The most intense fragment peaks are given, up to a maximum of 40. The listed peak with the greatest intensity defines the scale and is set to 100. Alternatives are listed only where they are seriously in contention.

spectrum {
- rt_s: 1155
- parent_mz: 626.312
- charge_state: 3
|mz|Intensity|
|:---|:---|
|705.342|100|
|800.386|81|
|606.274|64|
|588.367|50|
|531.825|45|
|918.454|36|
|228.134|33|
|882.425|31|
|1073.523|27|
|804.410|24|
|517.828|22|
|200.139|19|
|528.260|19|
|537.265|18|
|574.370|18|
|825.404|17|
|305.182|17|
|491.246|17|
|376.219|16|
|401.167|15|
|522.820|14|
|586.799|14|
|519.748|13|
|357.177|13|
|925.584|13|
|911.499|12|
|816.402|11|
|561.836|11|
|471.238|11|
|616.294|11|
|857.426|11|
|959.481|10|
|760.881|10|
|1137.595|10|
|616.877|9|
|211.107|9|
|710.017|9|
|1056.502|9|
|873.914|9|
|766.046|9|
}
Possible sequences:
1) INEAKSNTTNVVDDAKSA | almost certain, 99%
Mods: none | Intensity explained: 62% | Backbone bonds with an ion: 10 of 17 | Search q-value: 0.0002 | From protein: Uncharacterized protein (LOC112272658, A0A2K1IX92) | Order taken from the database: A4-T9, K16-A18
Explained peaks: [(200.139, "a2"), (211.107, "b2-NH3"), (228.134, "b2"), (305.182, "y3"), (357.177, "b3"), (376.219, "y4"), (401.167, "int(VDDA)"), (471.238, "b9-H2O++"), (491.246, "y5"), (528.260, "b10-H2O++"), (537.265, "b10++"), (586.799, "b11++"), (606.274, "y6"), (705.342, "y7"), (760.881, "y15++"), (804.410, "y8"), (816.402, "y16-H2O++"), (825.404, "y16++"), (873.914, "y17-NH3++"), (882.425, "y17++"), (918.454, "y9"), (959.481, "b9"), (1056.502, "b10-NH3"), (1073.523, "b10")]

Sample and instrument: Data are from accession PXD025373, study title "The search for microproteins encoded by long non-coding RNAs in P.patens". Organism: Physcomitrium patens. The sample: material: gametophore; extract: endogenous peptides. There was no protease digestion in this experiment. The instrument was Q Exactive HF, and the fragmentation method was HCD.